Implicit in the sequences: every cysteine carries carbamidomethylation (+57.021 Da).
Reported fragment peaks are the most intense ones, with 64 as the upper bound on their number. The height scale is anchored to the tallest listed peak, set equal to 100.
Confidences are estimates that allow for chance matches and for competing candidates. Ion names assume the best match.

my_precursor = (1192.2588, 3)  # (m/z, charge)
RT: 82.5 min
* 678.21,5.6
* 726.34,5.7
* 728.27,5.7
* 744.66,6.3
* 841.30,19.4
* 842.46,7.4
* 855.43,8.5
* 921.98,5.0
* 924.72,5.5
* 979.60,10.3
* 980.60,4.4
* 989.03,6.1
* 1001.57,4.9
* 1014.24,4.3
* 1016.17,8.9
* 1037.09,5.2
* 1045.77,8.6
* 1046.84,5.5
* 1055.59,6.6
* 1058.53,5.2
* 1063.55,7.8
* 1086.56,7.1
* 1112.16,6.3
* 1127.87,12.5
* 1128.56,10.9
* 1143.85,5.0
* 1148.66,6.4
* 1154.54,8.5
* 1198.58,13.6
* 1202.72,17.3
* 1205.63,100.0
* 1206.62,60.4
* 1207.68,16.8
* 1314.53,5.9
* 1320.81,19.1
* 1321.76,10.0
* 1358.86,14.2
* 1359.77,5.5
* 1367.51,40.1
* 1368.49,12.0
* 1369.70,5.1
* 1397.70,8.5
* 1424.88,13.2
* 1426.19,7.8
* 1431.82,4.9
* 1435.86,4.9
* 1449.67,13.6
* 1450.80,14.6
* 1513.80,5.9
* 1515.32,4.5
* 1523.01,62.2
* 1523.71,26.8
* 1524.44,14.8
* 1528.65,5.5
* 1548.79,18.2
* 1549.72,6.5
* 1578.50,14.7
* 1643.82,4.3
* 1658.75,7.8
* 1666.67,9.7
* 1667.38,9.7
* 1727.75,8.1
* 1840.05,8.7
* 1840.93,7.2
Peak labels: 678.21 [y(6)], 979.60 [y(9)], 1205.63 [y(11)], 1320.81 [y(12)], 1449.67 [y(13)], 1548.79 [y(14)], 924.72 [y(17)^2+], 989.03 [y(18)^2+], 1045.77 [y(19)^2+], 1367.51 [y(25)^2+], 1424.88 [y(26)^2+], 1523.01 [y(28)^2+], 1666.67 [y(30)^2+], 726.34 [b(6)], 841.30 [b(7)], 1001.57 [b(8)], 1058.53 [b(9)], 1397.70 [b(12)], 1127.87 [b(20)^2+], 1643.82 [b(30)^2+], 1431.82 [y(13)-H2O], 1154.54 [b(10)-NH3 or y(31)^3+], 842.46 [b(7) iso1], 980.60 [y(9) iso1], 1206.62 [y(11) iso1], 1321.76 [y(12) iso1], 1450.80 [y(13) iso1], 1549.72 [y(14) iso1]
Leading candidate: LKCQPVDCGIPESIENGKVEDPESTLFGSVIR with an M+1 precursor (prob. 0.60) / LKCQPVDCGIPESIEN(deam)GKVEDPESTLFGSVIR (prob. 0.15) / something unlisted (prob. 0.25)
Deamidation and a 13C precursor both add about 1 Da.
Precursor neutral mass: 3573.755 Da (M+1 peak)

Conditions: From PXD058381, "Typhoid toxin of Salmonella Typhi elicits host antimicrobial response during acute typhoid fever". The sample was taken from Homo sapiens. Digested with trypsin. Peptides were fragmented with CID and the spectra were recorded on LTQ Orbitrap Elite. Fragment tolerance: 0.5 m/z.